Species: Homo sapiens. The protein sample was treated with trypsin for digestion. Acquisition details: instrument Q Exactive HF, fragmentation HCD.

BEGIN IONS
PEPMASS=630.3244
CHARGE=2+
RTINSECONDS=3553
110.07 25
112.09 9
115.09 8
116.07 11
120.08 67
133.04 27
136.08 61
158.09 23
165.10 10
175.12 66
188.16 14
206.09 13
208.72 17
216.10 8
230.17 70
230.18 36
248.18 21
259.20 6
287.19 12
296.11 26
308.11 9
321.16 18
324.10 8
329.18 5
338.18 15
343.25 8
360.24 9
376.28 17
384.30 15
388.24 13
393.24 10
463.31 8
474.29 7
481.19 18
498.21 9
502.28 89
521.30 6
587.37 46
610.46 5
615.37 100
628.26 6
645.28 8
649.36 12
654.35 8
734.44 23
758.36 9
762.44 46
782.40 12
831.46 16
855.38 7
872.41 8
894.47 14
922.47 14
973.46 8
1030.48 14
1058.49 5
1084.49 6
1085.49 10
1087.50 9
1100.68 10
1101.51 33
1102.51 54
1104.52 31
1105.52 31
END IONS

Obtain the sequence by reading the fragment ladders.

Precursor m/z = 630.3244, charge = 2+, neutral mass = 1258.634 Da.

y series read C-terminus first; origin at water plus a proton (19.018):
y1 175.12: +156.10 = R
y2 338.18: +163.06 = Y
y3 498.21: +160.03 = C(+57.02)
y4 645.28: +147.07 = F
y5 758.36: +113.08 = L/I
y6 872.41: +114.05 = N
y7 973.46: +101.05 = T
Delta mass, final y ion to intact peptide (MH+): 286.18 = G with the terminal +229.16

Take a proton (1.007) as the start and read the b series from the N-terminus:
b1 287.19: +286.18 = G with the terminal +229.16
b2 388.24: +101.05 = T
b3 502.28: +114.04 = N
b4 615.37: +113.09 = L/I
b5 762.44: +147.07 = F
b6 922.47: +160.03 = C(+57.02)
Last b ion to MH+ minus water: 319.16 = a gap consistent with R + Y

The matching sequence is [TMT6plex]-GTNLFC[Carbamidomethyl]YR, which has a calculated mass of 1258.633 Da. Telling L from I takes more than these masses.

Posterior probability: 0.99
Peak labels: 112.09 -> R-17 immonium; 120.08 -> F immonium; 133.04 -> C(cam) immonium; 136.08 -> Y immonium; 158.09 -> y1-17; 175.12 -> y1; 216.10 -> internal-TN; 230.17 -> cleaved tag; 259.20 -> a1; 287.19 -> b1; 296.11 -> internal-C[Carbamidomethyl]Y-28; 308.11 -> internal-FC[Carbamidomethyl]; 321.16 -> y2-17; 324.10 -> internal-C[Carbamidomethyl]Y; 329.18 -> internal-TNL; 338.18 -> y2; 360.24 -> a2; 388.24 -> b2; 474.29 -> a3; 481.19 -> y3-17; 498.21 -> y3; 502.28 -> b3; 587.37 -> a4; 615.37 -> b4; 628.26 -> y4-17; 645.28 -> y4; 734.44 -> a5; 758.36 -> y5; 762.44 -> b5; 855.38 -> y6-17; 872.41 -> y6; 894.47 -> a6; 922.47 -> b6; 973.46 -> y7